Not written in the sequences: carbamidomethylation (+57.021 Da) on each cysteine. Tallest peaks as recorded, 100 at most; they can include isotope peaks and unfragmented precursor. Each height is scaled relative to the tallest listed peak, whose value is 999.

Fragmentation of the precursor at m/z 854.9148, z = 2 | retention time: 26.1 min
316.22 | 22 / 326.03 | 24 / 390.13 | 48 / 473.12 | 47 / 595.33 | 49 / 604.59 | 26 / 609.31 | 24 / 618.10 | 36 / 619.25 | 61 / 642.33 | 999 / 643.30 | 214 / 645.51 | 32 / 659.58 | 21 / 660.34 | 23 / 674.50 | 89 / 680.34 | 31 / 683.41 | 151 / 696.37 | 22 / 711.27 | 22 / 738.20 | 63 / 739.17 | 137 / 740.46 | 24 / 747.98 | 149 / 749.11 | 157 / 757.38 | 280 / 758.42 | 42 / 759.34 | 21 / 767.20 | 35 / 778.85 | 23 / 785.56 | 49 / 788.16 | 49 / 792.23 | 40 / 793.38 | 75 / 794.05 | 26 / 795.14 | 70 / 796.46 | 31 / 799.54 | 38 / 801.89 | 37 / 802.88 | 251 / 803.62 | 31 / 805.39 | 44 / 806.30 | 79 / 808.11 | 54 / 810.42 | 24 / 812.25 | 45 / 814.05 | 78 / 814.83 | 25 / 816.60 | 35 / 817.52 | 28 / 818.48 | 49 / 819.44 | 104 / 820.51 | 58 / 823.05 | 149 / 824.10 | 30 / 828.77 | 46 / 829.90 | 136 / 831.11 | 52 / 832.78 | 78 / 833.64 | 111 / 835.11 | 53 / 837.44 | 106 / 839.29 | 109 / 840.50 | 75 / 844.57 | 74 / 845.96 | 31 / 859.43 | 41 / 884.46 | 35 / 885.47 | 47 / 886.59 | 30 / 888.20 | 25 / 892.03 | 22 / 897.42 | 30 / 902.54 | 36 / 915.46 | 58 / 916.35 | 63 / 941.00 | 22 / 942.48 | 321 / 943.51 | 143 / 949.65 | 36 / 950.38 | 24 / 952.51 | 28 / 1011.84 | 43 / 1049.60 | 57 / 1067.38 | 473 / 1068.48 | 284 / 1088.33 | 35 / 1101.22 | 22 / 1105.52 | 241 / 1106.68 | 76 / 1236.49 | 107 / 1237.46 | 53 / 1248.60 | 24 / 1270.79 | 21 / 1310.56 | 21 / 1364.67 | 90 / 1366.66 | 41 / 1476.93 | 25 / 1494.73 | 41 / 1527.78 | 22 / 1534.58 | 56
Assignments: 642.33 y6, 757.38 y7 +D, 885.47 y8 +K, 942.48 y9 +G, 1105.52 y10 +Y, 1236.49 y11 +M, 683.41 y12 2+ +E, 1494.73 y13 +E, 747.98 y13 2+, 473.12 b4, 952.51 b8, 1067.38 b9 +D, 1364.67 b12 +PAE, 806.30 b7-H2O, 316.22 a3, 674.50 y12-H2O 2+ or b12-NH3 2+, 643.30 y6 isotope, 758.42 y7 isotope, 886.59 y8 isotope, 943.51 y9 isotope, 1068.48 b9 isotope, 1106.68 y10 isotope, 1237.46 y11 isotope
Peptide call: TIEEMYGKDPAEAVR
ID confidence: very strong
Chemical formula: C73H117N19O26S; Calculated monoisotopic mass: 1707.8138 Da; Mass error: +0.7 ppm; Share of listed intensity explained: 51%; Source protein: Triosephosphate isomerase (tpiA, A0AAC9QR18); Organism: Eubacterium limosum; Neutral mass: 1707.815 Da; Order not shown by the fragments: T1-I2, P10-E12, A13-R15

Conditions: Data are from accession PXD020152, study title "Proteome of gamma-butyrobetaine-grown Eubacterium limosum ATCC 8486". This one is from Eubacterium limosum. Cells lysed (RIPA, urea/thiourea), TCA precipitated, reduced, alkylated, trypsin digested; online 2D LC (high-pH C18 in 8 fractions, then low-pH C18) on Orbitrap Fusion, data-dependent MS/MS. The sample: strain: ATCC 8486; genome: CP019962.1; material: cells; treatment: gamma-butyrobetaine as growth substrate; dose: 50 mM; medium: defined anaerobic low salt medium. Digestion was done with trypsin. The spectra were recorded on Orbitrap Fusion. Low-resolution MS/MS; allow 0.5 m/z on fragment masses.